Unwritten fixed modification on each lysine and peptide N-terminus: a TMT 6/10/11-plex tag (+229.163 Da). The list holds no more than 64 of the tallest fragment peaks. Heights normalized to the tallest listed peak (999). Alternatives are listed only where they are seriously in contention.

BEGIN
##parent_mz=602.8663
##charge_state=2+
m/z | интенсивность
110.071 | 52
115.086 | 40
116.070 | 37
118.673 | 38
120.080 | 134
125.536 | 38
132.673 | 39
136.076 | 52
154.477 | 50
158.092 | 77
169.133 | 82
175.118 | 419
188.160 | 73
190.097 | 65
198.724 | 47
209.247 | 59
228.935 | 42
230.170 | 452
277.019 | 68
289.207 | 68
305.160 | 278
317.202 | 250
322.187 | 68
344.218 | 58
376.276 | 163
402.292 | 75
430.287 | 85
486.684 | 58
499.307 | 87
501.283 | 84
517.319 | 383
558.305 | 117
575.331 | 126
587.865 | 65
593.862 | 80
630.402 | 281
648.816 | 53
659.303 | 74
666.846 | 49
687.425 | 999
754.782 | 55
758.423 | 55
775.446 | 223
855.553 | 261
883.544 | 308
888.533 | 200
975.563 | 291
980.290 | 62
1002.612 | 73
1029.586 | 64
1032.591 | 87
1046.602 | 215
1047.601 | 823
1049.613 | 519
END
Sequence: SLSLGPVFR
Probability correct: 99%
Not ruled out: none close
PTMs: only the fixed ones
Molecular formula: C53[13C]4H94N13[15N]O14
Theoretical neutral mass: 1203.7178 Da
Matched intensity: 59%
Bond coverage: 7 of 8
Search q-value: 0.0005
Protein: Rho family-interacting cell polarization regulator 1 (RIPOR1, A0A8C0ST01)
Measured neutral mass: 1203.718 Da
Fragment assignments: 175.118: y1 | 322.187: y2 | 575.331: y5 | 775.446: y7 | 888.533: y8 | 317.202: b1 | 430.287: b2 | 517.319: b3 | 630.402: b4 | 687.425: b5 | 883.544: b7 | 158.092: y1-NH3 | 305.160: y2-NH3 | 501.283: y4-NH3 | 558.305: y5-NH3 | 758.423: y7-NH3 | 499.307: b3-H2O | 289.207: a1 | 402.292: a2 | 855.553: a7 | 593.862: prec-H2O²⁺ | 120.080: immonium F | 230.170: cleaved tag

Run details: Taxonomy: Canis lupus familiaris. The sample: strain: MDCK-II. Proteolysis was carried out with trypsin. Spectra were acquired on Orbitrap Fusion Lumos.